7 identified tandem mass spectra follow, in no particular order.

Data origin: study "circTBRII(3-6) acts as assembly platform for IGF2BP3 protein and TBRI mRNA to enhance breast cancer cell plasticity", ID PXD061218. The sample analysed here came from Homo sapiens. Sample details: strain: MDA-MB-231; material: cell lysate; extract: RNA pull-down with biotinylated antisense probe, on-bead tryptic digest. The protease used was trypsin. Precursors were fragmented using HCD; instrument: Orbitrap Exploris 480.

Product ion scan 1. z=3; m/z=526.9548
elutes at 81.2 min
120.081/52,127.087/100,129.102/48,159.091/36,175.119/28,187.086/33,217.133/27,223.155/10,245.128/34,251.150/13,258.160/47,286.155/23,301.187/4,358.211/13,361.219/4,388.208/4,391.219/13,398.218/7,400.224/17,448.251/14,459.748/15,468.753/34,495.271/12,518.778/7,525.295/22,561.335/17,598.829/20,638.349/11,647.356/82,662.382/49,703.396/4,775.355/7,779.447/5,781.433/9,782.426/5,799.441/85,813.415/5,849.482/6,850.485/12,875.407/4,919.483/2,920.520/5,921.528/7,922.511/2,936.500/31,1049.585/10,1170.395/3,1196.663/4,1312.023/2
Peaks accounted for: y1+ = 175.119 | y3+ = 361.219 | y4+ = 448.251 | y5+ = 561.335 | y6+ = 662.382 | y7+ = 799.441 | y7++ = 400.224 | y8+ = 936.500 | y8++ = 468.753 | y9+ = 1049.585 | y9++ = 525.295 | y10++ = 598.829 | y11++ = 647.356 | b2+ = 286.155 | y7-H2O+ = 781.433 | y7-H2O++ = 391.219 | y8-H2O++ = 459.748 | y11-H2O++ = 638.349 | a2+ = 258.160 | int PF-CO = 217.133 | int LH-CO = 223.155 | int PF = 245.128 | int LH = 251.150 | int PFL = 358.211 | int LHH = 388.208 | int FLH = 398.218 | int PFLH = 495.271 | imm(F) = 120.081 | imm(W) = 159.091
Candidate peptides: {"VWPFLHHTISSVR": "99%"}
Chemical formula: C75H111N21O17
Bond coverage: 10 of 12

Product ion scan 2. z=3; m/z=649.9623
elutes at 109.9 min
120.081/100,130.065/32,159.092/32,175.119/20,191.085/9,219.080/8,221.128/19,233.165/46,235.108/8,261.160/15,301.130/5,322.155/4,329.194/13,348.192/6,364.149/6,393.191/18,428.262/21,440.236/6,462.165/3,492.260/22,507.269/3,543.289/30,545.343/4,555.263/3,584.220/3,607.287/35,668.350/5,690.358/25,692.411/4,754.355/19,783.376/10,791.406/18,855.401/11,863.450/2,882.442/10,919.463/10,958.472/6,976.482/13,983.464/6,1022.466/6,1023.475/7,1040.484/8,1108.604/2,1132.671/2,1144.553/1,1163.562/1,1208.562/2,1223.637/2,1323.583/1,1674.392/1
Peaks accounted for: y1+ = 175.119 | y2+ = 322.155 | y3+ = 393.191 | y4+ = 492.260 | y5+ = 607.287 | y6+ = 754.355 | y7+ = 855.401 | y9+ = 983.464 | y10+ = 1040.484 | b2+ = 261.160 | b3+ = 348.192 | y3-CH4SO+ = 329.194 | y4-CH4SO+ = 428.262 | y5-CH4SO+ = 543.289 | y6-CH4SO+ = 690.358 | y7-CH4SO+ = 791.406 | y9-CH4SO+ = 919.463 | y10-CH4SO+ = 976.482 | y10-H2O+ = 1022.466 | y11-H2O+ = 1208.562 | b12-H2O+ = 1323.583 | a2+ = 233.165 | int SM-CO = 191.085 | int SM = 219.080 | int FS = 235.108 | int NW = 301.130 | int TFD = 364.149 | int SMEN = 462.165 | imm(F) = 120.081 | imm(W) = 159.092 | y10-H2O+ M+1 = 1023.475
Candidate peptides: {"LFSMENWGGATFDVAM[+15.9949]R": "99%"}
Chemical formula: C86H126N22O26S2
Bond coverage: 11 of 16

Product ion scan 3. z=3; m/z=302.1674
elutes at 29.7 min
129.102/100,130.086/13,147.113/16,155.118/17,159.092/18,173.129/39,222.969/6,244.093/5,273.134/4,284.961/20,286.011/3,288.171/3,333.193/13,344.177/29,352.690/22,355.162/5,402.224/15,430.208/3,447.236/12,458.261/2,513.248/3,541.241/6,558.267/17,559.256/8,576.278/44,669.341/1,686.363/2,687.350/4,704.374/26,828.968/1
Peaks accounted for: y1+ = 147.113 | y2+ = 333.193 | y3+ = 447.236 | y4+ = 576.278 | y5+ = 704.374 | y5++ = 352.690 | y6++ = 402.224 | b4+ = 458.261 | y1-H2O+ = 129.102 | y1-NH3+ = 130.086 | y3-NH3+ = 430.208 | y4-H2O+ = 558.267 | y4-NH3+ = 559.256 | y5-H2O+ = 686.363 | y5-NH3+ = 687.350 | y5-NH3++ = 344.177 | a2+ = 173.129 | int EN = 244.093 | imm(W) = 159.092
Candidate peptides: {"TVKENWK": "99%"}
Chemical formula: C41H65N11O12
Bond coverage: 6 of 6

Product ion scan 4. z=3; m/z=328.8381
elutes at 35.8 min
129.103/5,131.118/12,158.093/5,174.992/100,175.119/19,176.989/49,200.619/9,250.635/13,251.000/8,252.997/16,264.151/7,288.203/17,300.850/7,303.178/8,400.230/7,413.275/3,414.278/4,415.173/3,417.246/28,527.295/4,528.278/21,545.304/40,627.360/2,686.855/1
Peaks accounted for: y1+ = 175.119 | y2+ = 303.178 | y3+ = 400.230 | y3++ = 200.619 | y6+ = 627.360 | b4+ = 415.173 | y1-NH3+ = 158.093
Candidate peptides: {"GYHGLGPQR": "90%"}
Chemical formula: C43H65N15O12
Bond coverage: 5 of 8

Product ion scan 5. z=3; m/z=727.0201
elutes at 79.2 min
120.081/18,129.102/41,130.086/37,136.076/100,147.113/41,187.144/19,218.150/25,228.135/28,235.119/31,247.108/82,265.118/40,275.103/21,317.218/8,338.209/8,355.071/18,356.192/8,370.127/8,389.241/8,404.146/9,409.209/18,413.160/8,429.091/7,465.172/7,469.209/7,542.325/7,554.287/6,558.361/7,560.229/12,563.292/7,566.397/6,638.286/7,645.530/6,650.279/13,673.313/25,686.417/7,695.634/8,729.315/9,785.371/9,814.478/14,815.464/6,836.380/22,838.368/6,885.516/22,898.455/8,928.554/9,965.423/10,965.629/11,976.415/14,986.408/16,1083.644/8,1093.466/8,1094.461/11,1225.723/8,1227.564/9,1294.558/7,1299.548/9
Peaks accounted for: y1+ = 147.113 | y2+ = 218.150 | y3+ = 317.218 | y5+ = 558.361 | y6+ = 686.417 | y7+ = 814.478 | y8+ = 885.516 | b3+ = 413.160 | b4+ = 560.229 | b5+ = 673.313 | b6+ = 836.380 | b7+ = 965.423 | b8+ = 1094.461 | y1-H2O+ = 129.102 | y1-NH3+ = 130.086 | imm(F) = 120.081 | imm(Y) = 136.076
Candidate peptides: {"M[+15.9949]HQFLYEEEAAQQQLVAK": "99%"}
Chemical formula: C96H147N25O31S
Bond coverage: 13 of 17

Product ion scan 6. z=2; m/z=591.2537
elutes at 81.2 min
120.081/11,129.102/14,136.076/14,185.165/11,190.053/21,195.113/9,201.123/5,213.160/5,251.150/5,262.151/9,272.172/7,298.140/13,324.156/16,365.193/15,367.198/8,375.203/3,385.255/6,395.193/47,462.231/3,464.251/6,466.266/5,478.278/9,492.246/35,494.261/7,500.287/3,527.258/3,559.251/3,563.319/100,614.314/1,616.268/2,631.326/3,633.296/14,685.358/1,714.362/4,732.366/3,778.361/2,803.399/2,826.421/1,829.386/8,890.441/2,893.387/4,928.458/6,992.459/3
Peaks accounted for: y2+ = 272.172 | y3+ = 385.255 | y4+ = 500.287 | y5+ = 631.326 | y6+ = 778.361 | y7+ = 893.387 | y8+ = 992.459 | b1+ = 190.053 | y6-CH4SO+ = 714.362 | y7-CH4SO+ = 829.386 | y8-CH4SO+ = 928.458
Candidate peptides: {"[+42.0106]-M[+15.9949]VDM[+15.9949]MDLPR": "85%", "something unlisted": "15%"}
Chemical formula: C47H80N12O17S3
Bond coverage: 7 of 8

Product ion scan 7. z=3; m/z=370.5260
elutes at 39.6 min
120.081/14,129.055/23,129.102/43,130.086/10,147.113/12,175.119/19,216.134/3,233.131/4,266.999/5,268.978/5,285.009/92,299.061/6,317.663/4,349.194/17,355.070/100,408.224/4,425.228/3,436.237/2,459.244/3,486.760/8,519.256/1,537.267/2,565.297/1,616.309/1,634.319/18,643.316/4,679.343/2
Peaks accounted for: y1+ = 147.113 | y3+ = 408.224 | y4+ = 537.267 | y5+ = 634.319 | y5++ = 317.663 | y7++ = 425.228 | y1-H2O+ = 129.102 | y1-NH3+ = 130.086 | y4-H2O+ = 519.256 | y5-H2O+ = 616.309 | a2+ = 233.131 | precursor-CH4SO+++ = 349.194 | imm(F) = 120.081
Candidate peptides: {"M[+15.9949]LSKPENFK": "99%"}
Chemical formula: C49H80N12O15S
Bond coverage: 5 of 8